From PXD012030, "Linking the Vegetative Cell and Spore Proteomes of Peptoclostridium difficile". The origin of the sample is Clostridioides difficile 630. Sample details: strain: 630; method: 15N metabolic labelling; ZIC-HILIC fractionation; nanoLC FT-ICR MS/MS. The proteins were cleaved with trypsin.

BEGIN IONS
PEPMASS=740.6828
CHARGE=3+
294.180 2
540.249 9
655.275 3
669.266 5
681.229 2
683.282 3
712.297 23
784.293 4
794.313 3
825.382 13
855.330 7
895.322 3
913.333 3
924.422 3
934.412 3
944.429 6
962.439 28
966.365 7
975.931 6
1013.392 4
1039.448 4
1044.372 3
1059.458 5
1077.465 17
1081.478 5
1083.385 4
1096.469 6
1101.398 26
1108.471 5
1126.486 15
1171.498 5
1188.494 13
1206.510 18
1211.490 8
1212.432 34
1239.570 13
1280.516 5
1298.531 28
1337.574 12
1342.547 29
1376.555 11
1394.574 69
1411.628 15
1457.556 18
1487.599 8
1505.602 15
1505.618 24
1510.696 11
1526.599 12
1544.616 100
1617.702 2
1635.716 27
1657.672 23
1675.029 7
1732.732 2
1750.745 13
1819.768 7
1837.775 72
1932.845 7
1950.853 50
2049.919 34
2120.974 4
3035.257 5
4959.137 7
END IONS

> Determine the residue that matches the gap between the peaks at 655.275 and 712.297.
The difference is 57.022, which corresponds to glycine (G), residue mass 57.021.

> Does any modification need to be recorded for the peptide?
No, none to report.

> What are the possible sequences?
VAVLSDIQGMEDHLGDMDFK (very strong, 99%)

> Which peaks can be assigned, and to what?
294.18 (y2), 540.25 (y4), 655.28 (y5), 712.30 (y6), 825.38 (y7), 944.43 (y8-H2O), 962.44 (y8), 975.93 (y17^2), 1059.46 (y9-H2O), 1077.47 (y9), 1188.49 (y10-H2O), 1206.51 (y10), 1376.56 (y12-H2O), 1394.57 (y12), 1505.60 (y13-NH3), 1617.70 (y14-H2O), 1635.72 (y14), 1732.73 (y15-H2O), 1750.75 (y15), 1819.77 (y16-H2O), 1837.78 (y16), 1932.85 (y17-H2O), 1950.85 (y17), 2049.92 (y18), 2120.97 (y19)

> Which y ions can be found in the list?
y2, y4, y5, y6, y7, y8, y9, y10, y12, y14, y15, y16, y17, y18 and y19.

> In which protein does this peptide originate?
Polyribonucleotide nucleotidyltransferase (pnp, Q18BI4), residues 477 to 496.

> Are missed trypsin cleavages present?
Zero missed sites.